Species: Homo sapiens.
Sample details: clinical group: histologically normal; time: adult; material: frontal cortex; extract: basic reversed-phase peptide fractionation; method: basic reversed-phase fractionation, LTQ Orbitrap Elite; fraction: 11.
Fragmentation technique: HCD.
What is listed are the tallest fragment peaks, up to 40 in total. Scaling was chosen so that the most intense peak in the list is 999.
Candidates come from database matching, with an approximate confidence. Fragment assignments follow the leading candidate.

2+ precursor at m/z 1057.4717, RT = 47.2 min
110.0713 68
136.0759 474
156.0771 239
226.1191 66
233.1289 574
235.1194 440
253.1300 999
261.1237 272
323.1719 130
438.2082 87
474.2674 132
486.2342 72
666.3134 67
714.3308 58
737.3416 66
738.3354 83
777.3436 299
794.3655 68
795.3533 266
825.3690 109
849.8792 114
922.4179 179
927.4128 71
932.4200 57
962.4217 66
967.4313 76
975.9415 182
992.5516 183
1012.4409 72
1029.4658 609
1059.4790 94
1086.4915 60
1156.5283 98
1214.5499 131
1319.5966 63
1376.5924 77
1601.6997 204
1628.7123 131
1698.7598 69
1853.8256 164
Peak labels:
110.0713 → H immonium
136.0759 → Y immonium
156.0771 → y1
226.1191 → int(PQ)
233.1289 → a2
235.1194 → y2-H2O
253.1300 → y2
261.1237 → b2
323.1719 → int(PPQ)
438.2082 → y4
486.2342 → b4
714.3308 → b8
738.3354 → y7
795.3533 → y8
922.4179 → b19-H2O(2+)
927.4128 → y19(2+)
932.4200 → y9
967.4313 → y20-NH3(2+)
975.9415 → y20(2+)
1012.4409 → y10-NH3
1029.4658 → y10
1214.5499 → y12
1319.5966 → b13
1628.7123 → y17
1853.8256 → y19
ID: YPPQGGGGWGQPHGGGWGQPH (secure)
Modified residues: none | Chemical formula: C96H124N30O26 | Precursor error: -0.7 ppm | Explained intensity: 77% | Bond coverage: 12 of 20 | Protein: Major prion protein (PRNP, P04156) | Organism: Homo sapiens | Neutral mass: 2112.929 Da